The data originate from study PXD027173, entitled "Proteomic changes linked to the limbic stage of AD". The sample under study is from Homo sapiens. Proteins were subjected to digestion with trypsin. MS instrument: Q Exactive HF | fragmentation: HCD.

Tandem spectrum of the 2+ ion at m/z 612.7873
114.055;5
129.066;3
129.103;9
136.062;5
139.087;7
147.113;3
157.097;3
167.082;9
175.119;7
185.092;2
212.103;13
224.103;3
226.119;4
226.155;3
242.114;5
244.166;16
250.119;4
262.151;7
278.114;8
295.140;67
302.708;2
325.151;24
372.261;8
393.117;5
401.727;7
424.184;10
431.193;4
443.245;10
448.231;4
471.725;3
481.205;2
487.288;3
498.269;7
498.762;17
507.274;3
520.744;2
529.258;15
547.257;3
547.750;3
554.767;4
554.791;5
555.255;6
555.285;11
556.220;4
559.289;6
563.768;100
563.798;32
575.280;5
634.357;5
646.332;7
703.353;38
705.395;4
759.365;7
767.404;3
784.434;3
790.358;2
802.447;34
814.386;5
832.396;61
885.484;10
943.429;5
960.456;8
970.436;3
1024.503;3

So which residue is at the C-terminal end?
K, lysine.

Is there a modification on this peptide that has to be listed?
Yes. What should be reported: acetylation on the N-terminus and phosphorylation on T3.

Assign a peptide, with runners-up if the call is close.
(+42.01)-AQT(+79.97)PAFDKPK, high, 99%

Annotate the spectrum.
114.055: b1+, 129.103: y1-H2O+, 147.113: y1+, 224.103: b2-H2O+, 226.155: y2-H2O+, 242.114: b2+, 244.166: y2+, 325.151: b3-H3PO4+, 372.261: y3+, 401.727: y7++, 431.193: int(PAFD), 443.245: y8-H3PO4++, 487.288: y4+, 507.274: y9-H3PO4++, 547.257: y9-H2O++, 547.750: y9-NH3++, 559.289: int(PAFDK), 563.798: p-H3PO4++, 634.357: y5+, 705.395: y6+, 784.434: y7-H2O+, 802.447: y7+, 885.484: y8-H3PO4+

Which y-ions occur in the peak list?
y1, y2, y3, y4, y5, y6 and y7.